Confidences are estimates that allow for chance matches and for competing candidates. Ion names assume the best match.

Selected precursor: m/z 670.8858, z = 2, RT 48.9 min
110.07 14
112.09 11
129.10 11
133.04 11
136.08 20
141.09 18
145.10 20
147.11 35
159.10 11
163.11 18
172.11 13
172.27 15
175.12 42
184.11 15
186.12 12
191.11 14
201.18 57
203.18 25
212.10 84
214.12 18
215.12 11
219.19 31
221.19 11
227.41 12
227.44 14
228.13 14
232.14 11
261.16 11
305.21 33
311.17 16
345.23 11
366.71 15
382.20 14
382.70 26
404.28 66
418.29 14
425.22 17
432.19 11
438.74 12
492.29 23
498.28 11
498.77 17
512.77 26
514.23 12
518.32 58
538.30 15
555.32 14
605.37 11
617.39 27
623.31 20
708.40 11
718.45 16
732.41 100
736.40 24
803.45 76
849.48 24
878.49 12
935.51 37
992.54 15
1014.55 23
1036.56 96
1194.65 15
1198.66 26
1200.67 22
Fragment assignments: 175.12 y(1) +R, 232.14 y(2) +G, 345.23 y(3) +L, 492.29 y(4) +F, 605.37 y(5) +L, 718.45 y(6) +L, 878.49 y(7) +C[Carbamidomethyl], 935.51 y(8) +G, 623.31 b(3) +[iTRAQ8plex]-TGC[Carbamidomethyl], 736.40 b(4) +L, 849.48 b(5) +L, 215.12 y(2)-NH3, 112.09 immonium R-NH3, 133.04 immonium C(cam), 305.21 intact tag
Best hit: [iTRAQ8plex]-TGC[Carbamidomethyl]LLFLGR
Certainty: 99%
Precursor mass error: -1.4 ppm; Explained intensity: 19%; Bonds covered: 8 of 8; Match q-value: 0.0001; Residues whose order the peaks leave open: none

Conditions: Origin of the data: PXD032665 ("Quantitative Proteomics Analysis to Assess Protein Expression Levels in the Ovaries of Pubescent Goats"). The sample was obtained from Capra hircus. Experimental condition: strain: Anhui white goat; material: ovary; itraq mix: prepubertal and pubertal ovaries. Enzyme used for proteolysis: trypsin. Mass spectrometer used: Q Exactive HF.